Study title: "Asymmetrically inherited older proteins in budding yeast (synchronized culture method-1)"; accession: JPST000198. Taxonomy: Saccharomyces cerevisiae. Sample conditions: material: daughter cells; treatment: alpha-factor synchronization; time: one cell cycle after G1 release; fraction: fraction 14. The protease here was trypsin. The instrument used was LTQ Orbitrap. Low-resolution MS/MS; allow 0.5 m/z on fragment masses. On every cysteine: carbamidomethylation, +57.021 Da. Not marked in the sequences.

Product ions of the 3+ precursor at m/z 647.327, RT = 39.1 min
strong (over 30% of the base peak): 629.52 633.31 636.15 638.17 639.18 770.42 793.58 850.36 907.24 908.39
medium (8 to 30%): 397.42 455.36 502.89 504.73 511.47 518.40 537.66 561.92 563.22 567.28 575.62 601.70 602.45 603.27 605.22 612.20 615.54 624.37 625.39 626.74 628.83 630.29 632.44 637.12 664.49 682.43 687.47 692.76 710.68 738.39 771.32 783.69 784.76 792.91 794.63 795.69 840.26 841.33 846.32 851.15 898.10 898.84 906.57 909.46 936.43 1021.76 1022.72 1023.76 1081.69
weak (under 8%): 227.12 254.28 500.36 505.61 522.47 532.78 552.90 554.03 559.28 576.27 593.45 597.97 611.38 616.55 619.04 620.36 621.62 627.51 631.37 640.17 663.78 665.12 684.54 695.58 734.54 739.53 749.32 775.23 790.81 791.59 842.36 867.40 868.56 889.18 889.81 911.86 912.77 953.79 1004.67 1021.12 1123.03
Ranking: {"KIDSIIHEHEAYWNGK": "99%"}
Explained intensity: 18%
Bonds covered: 7 of 15
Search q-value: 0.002
Source protein: Uncharacterized glycosyl hydrolase YBR056W (YBR056W, P38081)
Protein positions: 414-429
Peak assignments:
738.39,y6
867.40,y7
502.89,y8++
636.15,y10++
692.76,y11++
850.36,y14++
906.57,y15++
936.43,b8
537.66,b9++
601.70,b10++
567.28,y9++ or y14+++